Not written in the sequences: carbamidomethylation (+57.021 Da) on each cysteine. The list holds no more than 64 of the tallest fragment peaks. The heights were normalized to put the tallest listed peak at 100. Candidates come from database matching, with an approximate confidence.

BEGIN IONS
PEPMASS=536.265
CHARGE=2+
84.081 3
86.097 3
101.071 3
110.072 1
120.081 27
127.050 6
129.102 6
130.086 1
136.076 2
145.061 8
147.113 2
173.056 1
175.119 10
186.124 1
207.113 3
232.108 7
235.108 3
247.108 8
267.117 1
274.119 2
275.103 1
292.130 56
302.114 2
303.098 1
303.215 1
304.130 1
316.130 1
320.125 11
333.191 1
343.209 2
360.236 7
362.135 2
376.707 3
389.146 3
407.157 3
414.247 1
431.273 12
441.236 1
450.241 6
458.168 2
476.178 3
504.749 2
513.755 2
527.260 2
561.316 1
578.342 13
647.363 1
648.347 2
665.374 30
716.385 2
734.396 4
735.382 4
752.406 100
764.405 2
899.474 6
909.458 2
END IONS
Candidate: SFGNQYNLK via the M+1 peak
Reliability: low, 55%
Lower-ranked matches: SFGN(+0.98)QYNLK (very low, 30%)
Fragment annotation (best match): 84.08 (K-NH3 immonium) | 86.10 (L/I immonium) | 101.07 (Q immonium) | 120.08 (F immonium) | 129.10 (y1-H2O) | 130.09 (y1-NH3) | 136.08 (Y immonium) | 147.11 (y1) | 207.11 (a2) | 235.11 (b2) | 274.12 (b3-H2O) | 292.13 (b3) | 389.15 (b4-NH3) | 527.26 (p-NH3++)

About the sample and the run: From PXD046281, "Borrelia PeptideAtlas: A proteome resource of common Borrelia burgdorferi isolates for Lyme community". Sampled organism(s): Borreliella burgdorferi. Cultured spirochetes; membrane proteins enriched by surface biotinylation, total proteome fractionated by high pH reversed-phase chromatography; tryptic digests analysed by LC-MS/MS (Q Exactive and other instruments). Conditions of this sample: run type: fraction series; strain: B31-5A4; extract: total proteome, high pH reversed-phase fractionation; fraction: fraction 3.